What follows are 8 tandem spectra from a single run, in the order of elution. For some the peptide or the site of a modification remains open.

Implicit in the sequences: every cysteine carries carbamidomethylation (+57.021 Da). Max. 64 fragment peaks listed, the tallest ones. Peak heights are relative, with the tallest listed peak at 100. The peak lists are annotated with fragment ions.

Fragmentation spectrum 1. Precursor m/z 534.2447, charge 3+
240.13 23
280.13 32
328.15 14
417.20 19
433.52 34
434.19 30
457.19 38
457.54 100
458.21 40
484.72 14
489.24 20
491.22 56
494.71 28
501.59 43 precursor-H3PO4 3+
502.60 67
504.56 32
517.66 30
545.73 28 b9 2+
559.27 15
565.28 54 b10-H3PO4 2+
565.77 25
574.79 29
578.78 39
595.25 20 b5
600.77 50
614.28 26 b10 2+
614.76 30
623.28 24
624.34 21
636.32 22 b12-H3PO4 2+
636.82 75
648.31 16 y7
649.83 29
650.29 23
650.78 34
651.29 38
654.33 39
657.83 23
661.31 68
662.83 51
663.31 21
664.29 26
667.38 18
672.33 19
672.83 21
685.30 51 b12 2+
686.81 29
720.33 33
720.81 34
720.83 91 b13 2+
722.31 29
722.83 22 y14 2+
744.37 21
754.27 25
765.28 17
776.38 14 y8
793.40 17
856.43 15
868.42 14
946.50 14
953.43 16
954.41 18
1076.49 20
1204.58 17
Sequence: RTS(ph)LGTEQHHAAAAA (about even); RTSLGT(ph)EQHHAAAAA (about even); RT(ph)SLGTEQHHAAAAA (less likely)
Same sequence; the site is what is uncertain.
Source protein: Prostaglandin E2 receptor EP4 subtype (PTGER4, P35408)

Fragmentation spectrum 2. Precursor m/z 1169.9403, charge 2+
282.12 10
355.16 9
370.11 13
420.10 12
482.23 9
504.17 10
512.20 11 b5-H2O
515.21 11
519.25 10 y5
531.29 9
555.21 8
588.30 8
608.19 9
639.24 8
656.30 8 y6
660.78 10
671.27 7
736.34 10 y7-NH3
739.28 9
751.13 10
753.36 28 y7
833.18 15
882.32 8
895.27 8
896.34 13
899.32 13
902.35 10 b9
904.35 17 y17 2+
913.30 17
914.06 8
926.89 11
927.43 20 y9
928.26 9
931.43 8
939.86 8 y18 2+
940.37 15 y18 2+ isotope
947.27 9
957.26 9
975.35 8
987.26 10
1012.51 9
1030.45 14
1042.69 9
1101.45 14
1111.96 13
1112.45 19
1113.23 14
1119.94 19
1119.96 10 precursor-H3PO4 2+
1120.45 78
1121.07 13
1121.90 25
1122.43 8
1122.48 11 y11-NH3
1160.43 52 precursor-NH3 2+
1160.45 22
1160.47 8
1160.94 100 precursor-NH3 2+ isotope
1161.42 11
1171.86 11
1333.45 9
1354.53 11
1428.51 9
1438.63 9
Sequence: EEEAAGGEEES(ph)PDSSPHGEASR at M+2 (more likely than not)

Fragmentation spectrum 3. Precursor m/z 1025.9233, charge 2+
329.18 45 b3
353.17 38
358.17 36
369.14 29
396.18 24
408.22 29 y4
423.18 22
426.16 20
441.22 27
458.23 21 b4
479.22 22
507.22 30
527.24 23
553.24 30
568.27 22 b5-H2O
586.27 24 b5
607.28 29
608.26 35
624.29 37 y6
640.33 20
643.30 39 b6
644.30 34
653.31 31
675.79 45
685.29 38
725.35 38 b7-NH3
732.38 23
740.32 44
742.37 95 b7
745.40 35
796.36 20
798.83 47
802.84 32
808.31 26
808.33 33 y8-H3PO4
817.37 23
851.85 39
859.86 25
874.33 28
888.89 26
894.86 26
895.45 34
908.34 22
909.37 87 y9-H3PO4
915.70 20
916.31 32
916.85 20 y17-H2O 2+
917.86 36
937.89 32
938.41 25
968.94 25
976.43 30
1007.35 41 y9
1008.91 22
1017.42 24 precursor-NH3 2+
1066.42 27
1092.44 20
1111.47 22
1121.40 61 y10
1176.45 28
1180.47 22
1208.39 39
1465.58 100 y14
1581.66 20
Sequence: SIQEQGVTSNTS(ph)DSESSSK (more likely than not); SIQEQGVTSNTSDSESSS(ph)K (less likely); SIQEQGVTSNTSDS(ph)ESSSK (less likely); SIQEQGVTSNT(ph)SDSESSSK (less likely)
Same sequence; the site is what is uncertain.

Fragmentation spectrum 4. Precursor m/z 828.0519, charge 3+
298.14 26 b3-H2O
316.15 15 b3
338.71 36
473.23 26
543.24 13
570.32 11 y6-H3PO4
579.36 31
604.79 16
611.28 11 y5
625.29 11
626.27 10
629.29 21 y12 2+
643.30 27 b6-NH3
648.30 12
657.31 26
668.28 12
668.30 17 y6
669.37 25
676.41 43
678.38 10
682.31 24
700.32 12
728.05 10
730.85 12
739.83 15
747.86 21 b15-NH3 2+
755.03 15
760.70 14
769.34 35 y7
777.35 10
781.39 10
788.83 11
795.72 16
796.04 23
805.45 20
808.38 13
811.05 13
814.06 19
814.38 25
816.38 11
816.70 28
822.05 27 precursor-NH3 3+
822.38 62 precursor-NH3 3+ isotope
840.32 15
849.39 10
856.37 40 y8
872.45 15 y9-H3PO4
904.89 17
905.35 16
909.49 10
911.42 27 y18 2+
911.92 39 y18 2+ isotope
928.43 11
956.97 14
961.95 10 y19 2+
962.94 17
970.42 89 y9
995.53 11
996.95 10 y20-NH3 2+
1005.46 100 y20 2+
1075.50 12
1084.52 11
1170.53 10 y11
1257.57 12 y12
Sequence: DSLRSTPSHGSVSSLNSTGSLS(ph)PK at M+1 (more likely than not); DSLRSTPSHGSVSSLNSTGS(ph)LSPK at M+1 (less likely)
Same sequence; the site is what is uncertain.
Source protein: Epidermal growth factor receptor substrate 15-like 1 (EPS15L1, Q9UBC2)

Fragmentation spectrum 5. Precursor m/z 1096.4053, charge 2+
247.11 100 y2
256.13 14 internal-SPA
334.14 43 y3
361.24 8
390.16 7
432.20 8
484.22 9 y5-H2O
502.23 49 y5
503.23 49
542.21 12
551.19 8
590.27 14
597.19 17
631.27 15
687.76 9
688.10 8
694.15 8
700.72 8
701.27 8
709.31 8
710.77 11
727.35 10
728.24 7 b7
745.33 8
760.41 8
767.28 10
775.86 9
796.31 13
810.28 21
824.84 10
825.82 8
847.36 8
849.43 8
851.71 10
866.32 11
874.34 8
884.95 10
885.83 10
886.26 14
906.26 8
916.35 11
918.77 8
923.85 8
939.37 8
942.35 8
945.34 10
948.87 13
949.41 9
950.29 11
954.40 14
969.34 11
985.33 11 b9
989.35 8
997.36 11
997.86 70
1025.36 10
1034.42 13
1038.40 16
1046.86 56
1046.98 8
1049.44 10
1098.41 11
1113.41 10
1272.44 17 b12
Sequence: VSTGDTS(ph)PCGTEEDSSPASPM (more likely than not); VSTGDT(ph)SPCGTEEDSSPASPM (less likely)
Same sequence; the site is what is uncertain.

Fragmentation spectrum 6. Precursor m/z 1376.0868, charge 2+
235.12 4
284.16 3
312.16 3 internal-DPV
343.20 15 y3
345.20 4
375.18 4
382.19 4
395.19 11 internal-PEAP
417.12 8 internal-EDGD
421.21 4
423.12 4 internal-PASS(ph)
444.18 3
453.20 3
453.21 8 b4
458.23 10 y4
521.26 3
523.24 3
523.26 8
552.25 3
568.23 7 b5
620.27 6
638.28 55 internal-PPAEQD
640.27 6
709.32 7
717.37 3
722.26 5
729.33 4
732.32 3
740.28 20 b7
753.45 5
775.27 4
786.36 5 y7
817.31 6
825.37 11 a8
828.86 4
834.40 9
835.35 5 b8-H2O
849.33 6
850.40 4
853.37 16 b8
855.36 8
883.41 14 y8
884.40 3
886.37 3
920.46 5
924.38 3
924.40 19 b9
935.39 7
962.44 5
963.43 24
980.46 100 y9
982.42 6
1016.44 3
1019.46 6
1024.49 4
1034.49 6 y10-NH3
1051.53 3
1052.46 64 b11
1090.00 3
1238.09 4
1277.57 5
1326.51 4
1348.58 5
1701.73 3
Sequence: SHVEDGDIAGAPASS(ph)PEAPPAEQDPVQ (more likely than not); SHVEDGDIAGAPAS(ph)SPEAPPAEQDPVQ (less likely)
Same sequence; the site is what is uncertain.
Source protein: Ribosome-binding protein 1 (RRBP1, Q9P2E9)

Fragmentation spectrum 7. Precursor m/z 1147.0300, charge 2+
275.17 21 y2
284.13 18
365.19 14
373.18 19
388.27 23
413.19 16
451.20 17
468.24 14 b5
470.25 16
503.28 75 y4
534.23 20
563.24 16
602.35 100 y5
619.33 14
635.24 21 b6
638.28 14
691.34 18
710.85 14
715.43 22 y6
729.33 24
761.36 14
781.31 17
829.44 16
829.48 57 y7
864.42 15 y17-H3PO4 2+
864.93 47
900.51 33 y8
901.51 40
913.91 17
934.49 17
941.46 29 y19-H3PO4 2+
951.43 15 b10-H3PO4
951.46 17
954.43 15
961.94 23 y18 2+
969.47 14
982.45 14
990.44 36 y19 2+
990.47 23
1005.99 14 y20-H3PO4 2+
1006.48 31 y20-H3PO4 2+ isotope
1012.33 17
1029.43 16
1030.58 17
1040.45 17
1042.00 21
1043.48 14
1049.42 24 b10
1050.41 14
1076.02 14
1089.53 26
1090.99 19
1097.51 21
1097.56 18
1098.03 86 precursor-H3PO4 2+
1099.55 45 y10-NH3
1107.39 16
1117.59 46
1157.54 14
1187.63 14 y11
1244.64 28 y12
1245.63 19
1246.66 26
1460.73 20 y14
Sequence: IAEGPS(ph)PTSEGASEANLVDLQK (highly likely); IAEGPSPT(ph)SEGASEANLVDLQK (less likely)
Same sequence; the site is what is uncertain.
Chemical formula: C93H154N25O40P | Monoisotopic mass: 2292.0523 Da | Precursor mass error: -3.0 ppm | Bonds covered: 13 of 21 | Source protein: Dual specificity mitogen-activated protein kinase kinase 2 (MAP2K2, P36507) | Termini: one end was not made by the enzyme | Stretches of unproven order: I1-E3, P7-T8, S9-E10, A12-E14, D19-L20, Q21-K22

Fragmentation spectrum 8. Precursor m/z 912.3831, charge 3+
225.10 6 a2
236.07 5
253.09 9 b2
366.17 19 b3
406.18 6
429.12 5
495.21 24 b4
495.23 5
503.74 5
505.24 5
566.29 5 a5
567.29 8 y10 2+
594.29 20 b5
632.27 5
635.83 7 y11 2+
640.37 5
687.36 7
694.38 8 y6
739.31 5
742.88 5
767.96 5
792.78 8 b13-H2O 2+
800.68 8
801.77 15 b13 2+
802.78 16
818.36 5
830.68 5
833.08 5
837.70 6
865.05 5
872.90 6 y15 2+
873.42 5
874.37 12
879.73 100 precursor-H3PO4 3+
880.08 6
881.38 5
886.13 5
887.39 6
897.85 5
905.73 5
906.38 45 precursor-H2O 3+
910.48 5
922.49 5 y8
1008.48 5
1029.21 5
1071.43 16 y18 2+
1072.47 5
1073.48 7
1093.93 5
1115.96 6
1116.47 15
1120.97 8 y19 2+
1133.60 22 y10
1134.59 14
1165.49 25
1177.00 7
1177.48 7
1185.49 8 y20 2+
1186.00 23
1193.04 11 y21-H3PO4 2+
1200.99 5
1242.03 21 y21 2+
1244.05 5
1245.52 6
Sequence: DHIEVS(ph)DDEDETHPNIDTASLFR (more likely than not); DHIEVSDDEDET(ph)HPNIDTASLFR (less likely)
Same sequence; the site is what is uncertain.
Source protein: Hsp90 co-chaperone Cdc37 (CDC37, Q16543)

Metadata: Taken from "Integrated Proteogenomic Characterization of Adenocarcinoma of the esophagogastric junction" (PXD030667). Sample organism: Homo sapiens. Proteogenomic study of adenocarcinoma of the esophagogastric junction (AEG), profiling the proteome and phosphoproteome of tumor tissues and paired normal adjacent tissues from 103 untreated patients. Tumor versus normal differences and proteomic subtypes of tumors were examined. The peptides result from digestion with trypsin. The spectra were recorded on autoflex.